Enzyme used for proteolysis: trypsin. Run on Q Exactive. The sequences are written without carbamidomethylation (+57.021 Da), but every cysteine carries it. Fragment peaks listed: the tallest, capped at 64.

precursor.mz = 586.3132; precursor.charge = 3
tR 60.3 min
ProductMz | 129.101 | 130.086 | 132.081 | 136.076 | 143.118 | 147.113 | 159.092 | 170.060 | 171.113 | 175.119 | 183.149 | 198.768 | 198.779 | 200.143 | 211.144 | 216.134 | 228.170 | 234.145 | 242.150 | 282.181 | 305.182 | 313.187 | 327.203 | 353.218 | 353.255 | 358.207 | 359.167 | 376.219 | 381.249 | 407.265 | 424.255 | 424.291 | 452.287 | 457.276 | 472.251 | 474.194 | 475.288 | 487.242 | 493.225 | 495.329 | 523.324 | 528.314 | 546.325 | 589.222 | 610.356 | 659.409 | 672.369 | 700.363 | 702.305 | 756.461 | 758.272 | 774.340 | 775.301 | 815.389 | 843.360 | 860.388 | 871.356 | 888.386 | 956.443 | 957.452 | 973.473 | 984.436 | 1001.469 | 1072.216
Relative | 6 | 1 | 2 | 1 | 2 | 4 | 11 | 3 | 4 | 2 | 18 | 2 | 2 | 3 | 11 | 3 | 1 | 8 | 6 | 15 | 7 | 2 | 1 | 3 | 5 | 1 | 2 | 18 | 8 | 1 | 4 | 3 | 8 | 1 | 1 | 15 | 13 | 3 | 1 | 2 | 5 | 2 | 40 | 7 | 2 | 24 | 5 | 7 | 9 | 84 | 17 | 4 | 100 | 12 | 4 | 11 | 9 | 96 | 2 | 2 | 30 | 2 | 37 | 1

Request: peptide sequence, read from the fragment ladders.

A precursor at m/z 586.3132 with charge 3+ means a neutral mass of 1755.918 Da.

y series, reading in from the C-terminus, initial value water plus a proton (19.018):
y1 147.113: +128.095 = K
y2 234.145: +87.032 = S
y3 305.182: +71.037 = A
y4 376.219: +71.037 = A
y5 475.288: +99.069 = V
y6 546.325: +71.037 = A
y7 659.409: +113.084 = L/I
y8 756.461: +97.052 = P
From the last y ion to the whole peptide (MH+): 1000.46 = a stretch of undetermined residues

Series: b; read from: N-terminus; start: a proton (1.007):
b 775.301: +774.294 = a stretch of undetermined residues
b 888.386: +113.085 = L/I
b 1001.469: +113.083 = L/I

These steps get as far as [gap 774.294]LLPLAVAASK, leaving the gaps open. Read L as L or I.

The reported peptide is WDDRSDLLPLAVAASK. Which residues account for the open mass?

WDDRSD accounts for the 774.294 gap (calc. 774.293).
The whole peptide comes to 1755.916 Da, against 1755.918 measured.

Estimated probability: 99%
Labelled peaks:
y1+	147.113
y2+	234.145
y3+	305.182
y4+	376.219
y5+	475.288
y6+	546.325
y7+	659.409
y8+	756.461
b6+	775.301
b7+	888.386
b8+	1001.469
y1-H2O+	129.101
y1-NH3+	130.086
y2-H2O+	216.134
y4-H2O+	358.207
y5-H2O+	457.276
y6-H2O+	528.314
b6-NH3+	758.272
b7-NH3+	871.356
b8-NH3+	984.436
a7+	860.388
a8+	973.473
int. AV-CO	143.118
int. AV	171.113
int. LP-CO	183.149
int. LP	211.144
int. AVA	242.150
int. PLA	282.181
int. AVAA	313.187
int. DRS	359.167
int. PLAV	381.249
int. PLAVA	452.287
int. RSDL	472.251
int. DDRS	474.194
int. PLAVAA	523.324
imm(W)	159.092